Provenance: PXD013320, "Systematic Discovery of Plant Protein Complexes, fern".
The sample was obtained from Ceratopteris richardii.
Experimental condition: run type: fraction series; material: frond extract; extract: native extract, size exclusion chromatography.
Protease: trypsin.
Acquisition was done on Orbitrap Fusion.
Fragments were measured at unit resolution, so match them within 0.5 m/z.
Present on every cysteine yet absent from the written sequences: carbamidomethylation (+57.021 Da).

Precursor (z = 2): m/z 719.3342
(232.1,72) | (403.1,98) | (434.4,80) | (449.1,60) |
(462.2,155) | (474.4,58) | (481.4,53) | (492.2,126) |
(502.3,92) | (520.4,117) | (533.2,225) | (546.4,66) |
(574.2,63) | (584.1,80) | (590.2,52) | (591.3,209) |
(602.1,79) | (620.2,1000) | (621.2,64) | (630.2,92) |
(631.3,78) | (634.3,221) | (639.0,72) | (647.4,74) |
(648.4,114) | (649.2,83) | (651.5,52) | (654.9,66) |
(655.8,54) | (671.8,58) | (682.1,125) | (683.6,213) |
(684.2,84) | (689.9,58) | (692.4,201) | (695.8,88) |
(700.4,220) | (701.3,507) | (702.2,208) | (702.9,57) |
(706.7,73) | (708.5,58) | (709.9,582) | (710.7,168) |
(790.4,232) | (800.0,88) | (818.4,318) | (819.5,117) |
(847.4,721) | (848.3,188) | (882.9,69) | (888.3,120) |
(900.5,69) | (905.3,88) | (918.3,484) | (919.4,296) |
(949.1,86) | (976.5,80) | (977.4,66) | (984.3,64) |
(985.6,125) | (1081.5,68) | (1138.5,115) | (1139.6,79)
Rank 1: VAEGYAGAVSADDGR, probability 0.99
Mods: none; Calculated monoisotopic mass: 1436.6532 Da; Precursor error: +0.5 ppm; Share of listed intensity explained: 65%; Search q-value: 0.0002; Protein: Glutathione hydrolase (KP509_10G003000, A0A8T2TYG3); Location: 77-91; Taxon: Ceratopteris richardii; Neutral mass: 1436.654 Da; Order not shown by the fragments: V1-A2, A8-V9, G14-R15
Fragment assignments: 232.1 -> y(2) | 462.2 -> y(4) | 533.2 -> y(5) | 620.2 -> y(6) | 790.4 -> y(8) | 847.4 -> y(9) | 918.3 -> y(10) | 1081.5 -> y(11) | 1138.5 -> y(12) | 634.3 -> y(13)^2 | 591.3 -> b(6) | 648.4 -> b(7) | 818.4 -> b(9) | 976.5 -> b(11) | 900.5 -> y(10)-H2O | 502.3 -> b(5)-H2O | 630.2 -> b(7)-H2O | 701.3 -> b(8)-H2O | 492.2 -> a(5) | 709.9 -> precursor-H2O^2 | 621.2 -> y(6) isotope | 702.2 -> b(8)-H2O isotope | 819.5 -> b(9) isotope | 848.3 -> y(9) isotope | 919.4 -> y(10) isotope | 1139.6 -> y(12) isotope